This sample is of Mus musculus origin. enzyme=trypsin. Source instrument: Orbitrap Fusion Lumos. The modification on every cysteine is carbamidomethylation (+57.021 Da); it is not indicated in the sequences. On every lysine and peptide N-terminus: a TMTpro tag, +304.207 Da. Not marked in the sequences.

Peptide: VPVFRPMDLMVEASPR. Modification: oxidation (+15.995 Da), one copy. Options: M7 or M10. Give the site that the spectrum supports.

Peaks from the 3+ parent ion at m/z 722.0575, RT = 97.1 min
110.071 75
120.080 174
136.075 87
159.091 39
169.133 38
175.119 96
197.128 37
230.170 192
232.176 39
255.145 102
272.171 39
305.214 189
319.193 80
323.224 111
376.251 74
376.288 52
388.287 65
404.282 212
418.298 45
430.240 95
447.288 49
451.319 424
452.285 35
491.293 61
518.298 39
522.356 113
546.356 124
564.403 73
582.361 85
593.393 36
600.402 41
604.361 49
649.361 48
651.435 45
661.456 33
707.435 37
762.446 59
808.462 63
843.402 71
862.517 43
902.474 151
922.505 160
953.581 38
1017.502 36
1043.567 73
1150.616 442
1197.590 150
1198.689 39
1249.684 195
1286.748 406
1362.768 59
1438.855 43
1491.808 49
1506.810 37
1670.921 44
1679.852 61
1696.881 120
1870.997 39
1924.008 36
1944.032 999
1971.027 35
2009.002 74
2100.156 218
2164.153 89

It sits on M7: VPVFRPM(+15.99)DLMVEASPR. The ion evidence from y8 at 902.474 and y9 at 1017.502 matches a modified M7 and not a modification on M10.

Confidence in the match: firm, 99%
Annotation:
- y1, 175.119
- y2, 272.171
- y4, 430.240
- y8, 902.474
- y9, 1017.502
- b1, 404.282
- b3, 600.402
- b5++, 452.285
- b10, 1506.810
- y2-NH3, 255.145
- y11-CH4SO, 1197.590
- y15-CH4SO, 1696.881
- b8-CH4SO, 1198.689
- b12-CH4SO, 1670.921
- a1, 376.288
- precursor, 2164.153
- immonium F, 120.080
- whole tag, 305.214